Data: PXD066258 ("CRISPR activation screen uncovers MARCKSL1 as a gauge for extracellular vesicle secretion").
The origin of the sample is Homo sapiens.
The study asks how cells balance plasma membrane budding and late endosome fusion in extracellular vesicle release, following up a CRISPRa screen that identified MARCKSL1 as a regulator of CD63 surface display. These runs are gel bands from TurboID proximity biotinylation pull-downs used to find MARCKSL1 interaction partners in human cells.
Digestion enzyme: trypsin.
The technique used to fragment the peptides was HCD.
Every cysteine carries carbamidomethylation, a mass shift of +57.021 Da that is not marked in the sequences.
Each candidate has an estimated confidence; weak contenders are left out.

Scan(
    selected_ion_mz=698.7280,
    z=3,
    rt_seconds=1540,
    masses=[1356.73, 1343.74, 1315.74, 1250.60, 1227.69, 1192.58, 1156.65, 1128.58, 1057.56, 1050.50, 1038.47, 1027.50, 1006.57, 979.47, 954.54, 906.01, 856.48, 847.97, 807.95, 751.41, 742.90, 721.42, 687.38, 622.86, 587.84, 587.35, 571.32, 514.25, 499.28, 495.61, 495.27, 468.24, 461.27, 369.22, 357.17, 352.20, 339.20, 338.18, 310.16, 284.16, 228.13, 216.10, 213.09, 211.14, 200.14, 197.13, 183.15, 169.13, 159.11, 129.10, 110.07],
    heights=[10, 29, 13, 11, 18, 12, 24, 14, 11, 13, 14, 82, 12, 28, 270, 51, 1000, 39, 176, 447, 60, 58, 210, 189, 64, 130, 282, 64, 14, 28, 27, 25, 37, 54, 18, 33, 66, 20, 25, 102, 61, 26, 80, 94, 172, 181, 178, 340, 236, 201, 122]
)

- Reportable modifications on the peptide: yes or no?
  No modifications to list.

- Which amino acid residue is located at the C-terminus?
  The residue is arginine (R).

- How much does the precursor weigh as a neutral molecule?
  Multiplying (m/z − 1.00728) by 3 gives a neutral mass of 2093.162 Da.

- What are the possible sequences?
  SVPVPLQEAPQQRPVVPPR
Chance of being right: 0.99

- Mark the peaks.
  159.11  a2
169.13  int VP-CO
183.15  int PL-CO
197.13  int VP
211.14  int PL
284.16  b3
339.20  int PLQ
352.20  y3-NH3
369.22  y3
468.24  int PLQE
622.86  y11++
687.38  y12++
721.42  b7
742.90  y13-NH3++
751.41  y13++
807.95  y14++
847.97  y15-NH3++
856.48  y15++
906.01  y16++
954.54  y17++
1156.65  y10-NH3
1227.69  y11-NH3
1356.73  y12-NH3

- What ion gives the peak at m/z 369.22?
  m/z 369.22 = y3; the last 3 residues (PPR), charge 1+.

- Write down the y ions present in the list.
  y3, y11, y12, y13, y14, y15, y16 and y17.